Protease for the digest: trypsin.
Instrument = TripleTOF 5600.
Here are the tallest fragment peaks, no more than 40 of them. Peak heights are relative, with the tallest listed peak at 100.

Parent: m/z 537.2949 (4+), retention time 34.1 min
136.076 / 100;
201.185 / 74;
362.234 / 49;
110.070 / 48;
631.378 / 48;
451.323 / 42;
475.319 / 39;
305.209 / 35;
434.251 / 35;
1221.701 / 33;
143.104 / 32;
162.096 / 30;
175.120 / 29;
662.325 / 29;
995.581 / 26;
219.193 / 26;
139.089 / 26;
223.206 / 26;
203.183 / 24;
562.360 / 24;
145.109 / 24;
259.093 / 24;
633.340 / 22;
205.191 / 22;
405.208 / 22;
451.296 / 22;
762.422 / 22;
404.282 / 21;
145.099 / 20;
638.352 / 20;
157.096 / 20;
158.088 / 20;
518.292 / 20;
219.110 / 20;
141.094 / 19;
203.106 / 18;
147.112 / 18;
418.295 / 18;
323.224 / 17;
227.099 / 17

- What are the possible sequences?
  (itraq8)-EK(itraq8)EPEYMLLTER (secure)

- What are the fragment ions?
  y1 175.12
y3 405.21
y3²⁺ 203.11
y4 518.29
y5 631.38
y6 762.42
b1 434.25
b3 995.58
b5 1221.70
Y immonium 136.08